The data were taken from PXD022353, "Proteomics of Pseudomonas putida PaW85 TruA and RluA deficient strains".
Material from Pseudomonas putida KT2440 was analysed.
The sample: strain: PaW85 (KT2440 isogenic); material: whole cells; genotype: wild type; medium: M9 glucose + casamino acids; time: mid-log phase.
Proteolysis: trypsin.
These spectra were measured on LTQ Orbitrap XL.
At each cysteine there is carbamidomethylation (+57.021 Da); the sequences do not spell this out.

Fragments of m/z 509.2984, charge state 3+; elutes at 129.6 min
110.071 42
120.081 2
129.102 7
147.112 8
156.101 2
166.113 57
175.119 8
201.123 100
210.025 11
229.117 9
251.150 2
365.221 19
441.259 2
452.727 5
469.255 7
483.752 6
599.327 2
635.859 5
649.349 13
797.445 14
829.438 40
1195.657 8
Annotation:
ion	m/z
y(2)^2+	166.113
y(6)^2+	365.221
b(7)	797.445
y(1)	175.119
b(11)	1195.657
y(11)^2+	635.859
b(2)-NH3^2+	120.081
y(5)-NH3	599.327
First choice: VREVLAELGLDRR (prob. 90%)
Theoretical neutral mass: 1524.8736 Da
Mass error: -0.2 ppm
Bond coverage: 4 of 12
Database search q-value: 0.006
Taxon: Pseudomonas putida
Measured neutral mass: 1524.873 Da